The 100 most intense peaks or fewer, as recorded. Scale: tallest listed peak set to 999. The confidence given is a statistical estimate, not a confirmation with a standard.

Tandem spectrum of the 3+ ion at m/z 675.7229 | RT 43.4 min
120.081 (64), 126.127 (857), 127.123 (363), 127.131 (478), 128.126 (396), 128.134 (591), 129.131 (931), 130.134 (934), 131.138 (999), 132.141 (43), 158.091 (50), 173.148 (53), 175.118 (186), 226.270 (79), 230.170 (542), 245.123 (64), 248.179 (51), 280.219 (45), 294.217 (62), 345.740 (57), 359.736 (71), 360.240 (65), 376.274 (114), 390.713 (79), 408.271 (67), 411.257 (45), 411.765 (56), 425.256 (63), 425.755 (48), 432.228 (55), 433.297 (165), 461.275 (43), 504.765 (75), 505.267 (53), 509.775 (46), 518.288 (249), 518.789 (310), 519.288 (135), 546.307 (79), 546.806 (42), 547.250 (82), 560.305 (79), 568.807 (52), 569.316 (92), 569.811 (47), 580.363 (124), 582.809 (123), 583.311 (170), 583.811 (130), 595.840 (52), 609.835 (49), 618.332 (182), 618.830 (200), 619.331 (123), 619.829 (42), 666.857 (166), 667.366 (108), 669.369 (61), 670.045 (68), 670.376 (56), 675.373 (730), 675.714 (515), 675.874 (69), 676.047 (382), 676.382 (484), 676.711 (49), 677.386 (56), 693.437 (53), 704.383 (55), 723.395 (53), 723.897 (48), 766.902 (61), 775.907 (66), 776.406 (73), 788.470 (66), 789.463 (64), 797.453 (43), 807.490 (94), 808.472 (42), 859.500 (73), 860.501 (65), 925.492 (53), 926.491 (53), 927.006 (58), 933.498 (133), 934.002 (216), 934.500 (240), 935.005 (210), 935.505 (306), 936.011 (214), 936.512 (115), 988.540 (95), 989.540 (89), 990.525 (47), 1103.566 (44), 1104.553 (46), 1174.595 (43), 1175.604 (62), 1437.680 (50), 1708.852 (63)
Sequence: (+229.16)-SDDK(+229.16)NTVNLFGK(+229.16) [99%]
Formula: C81[13C]12H152N19[15N]3O27; Matched intensity: 47%; Backbone bonds with an ion: 9 of 11; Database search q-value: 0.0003; Species: Homo sapiens; Neutral mass: 2024.147 Da; Residues whose order the peaks leave open: S1-D2, K4-N5
Fragment annotation: 120.081 -> immonium F; 126.127 -> tag reporter; 127.123 -> tag reporter; 127.131 -> tag reporter; 128.126 -> tag reporter; 128.134 -> tag reporter; 129.131 -> tag reporter; 130.134 -> tag reporter; 131.138 -> tag reporter; 132.141 -> tag reporter isotope; 230.170 -> whole tag; 376.274 -> y1+; 432.228 -> b2+; 433.297 -> y2+; 509.775 -> b5++; 547.250 -> b3+; 560.305 -> b6++; 580.363 -> y3+; 609.835 -> b7++; 666.857 -> b8++; 670.045 -> precursor-NH3+++; 670.376 -> precursor-NH3+++ isotope; 693.437 -> y4+; 723.395 -> b9++; 723.897 -> b9++ isotope; 788.470 -> y10-H2O++; 797.453 -> y10++; 807.490 -> y5+

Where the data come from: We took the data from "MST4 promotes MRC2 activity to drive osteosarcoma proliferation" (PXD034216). The sample material stems from Homo sapiens. The sample: strain: SaOS-2; material: osteosarcoma cells; tmt mix: MST4 overexpression and empty vector control, three replicates each. Proteins were digested with trypsin. Fragmentation: HCD; instrument: Orbitrap Fusion.